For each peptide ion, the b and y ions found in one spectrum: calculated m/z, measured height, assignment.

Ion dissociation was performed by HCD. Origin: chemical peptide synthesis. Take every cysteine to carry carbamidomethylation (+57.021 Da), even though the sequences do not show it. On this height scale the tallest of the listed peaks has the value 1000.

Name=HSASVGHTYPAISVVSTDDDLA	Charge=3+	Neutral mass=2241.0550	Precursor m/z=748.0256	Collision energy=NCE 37
mz                RelativeIntensity annotation
203.139           173               y2+
225.098           308               b2+
296.135           88                b3+
338.662           128               b7++
389.186           310               b8++
470.717           418               b9++
482.236           59                b5+
519.244           214               b10++
539.257           113               b6+
554.762           1000              b11++
611.304           415               b12++
654.820           582               b13++
676.316           170               b7+
704.354           59                b14++
777.364           167               b8+
905.442           37                b18++
940.427           599               b9+
1108.517          164               b11+
1221.601          96                b12+
1506.770          26                b15+
END

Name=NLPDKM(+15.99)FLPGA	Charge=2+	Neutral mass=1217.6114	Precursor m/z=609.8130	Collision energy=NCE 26
mz                RelativeIntensity annotation
228.134           164               b2+
244.129           1000              y3+
357.213           24                y4+
431.710           20                b7++
496.250           614               y9++
552.792           29                y10++
715.344           20                b6+
862.413           112               b7+
894.439           25                y8+
975.497           465               b8+
991.492           467               y9+
END

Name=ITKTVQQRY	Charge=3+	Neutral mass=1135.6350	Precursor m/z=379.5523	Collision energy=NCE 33
mz                RelativeIntensity annotation
182.081           14                y1+
215.139           13                b2+
338.182           36                y2+
343.234           9                 b3+
461.759           85                y7++
466.241           138               y3+
512.283           78                y8++
594.299           243               y4+
693.368           311               y5+
794.416           1000              y6+
922.510           14                y7+
END

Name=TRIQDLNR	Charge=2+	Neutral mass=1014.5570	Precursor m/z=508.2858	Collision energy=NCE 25
mz                RelativeIntensity annotation
175.119           197               y1+
258.156           73                b2+
289.162           29                y2+
307.666           5                 b5++
371.240           23                b3+
402.246           1000              y3+
457.762           27                y7++
517.273           52                y4+
614.326           863               b5+
645.331           55                y5+
727.410           58                b6+
758.416           127               y6+
841.453           119               b7+
END

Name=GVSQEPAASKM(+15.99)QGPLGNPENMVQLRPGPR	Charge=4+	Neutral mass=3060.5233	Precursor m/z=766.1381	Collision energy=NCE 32
mz                RelativeIntensity annotation
157.097           188               b2+
175.119           280               y1+
244.129           116               b3+
272.172           155               y2+
426.246           122               y4+
465.250           125               y12+++
501.230           114               b5+
584.324           212               y10++
592.318           215               y16+++
648.846           75                y11++
697.372           1000              y12++
740.357           114               b8+
745.721           114               y20+++
749.372           117               b15++
754.394           368               y13++
774.732           215               y21+++
782.904           841               y14++
827.389           106               b9+
839.446           245               y15++
854.441           107               y24+++
887.973           798               y16++
916.483           992               y17++
940.141           127               y26+++
980.513           375               y18++
1054.030          315               y19++
1161.594          110               y21++
END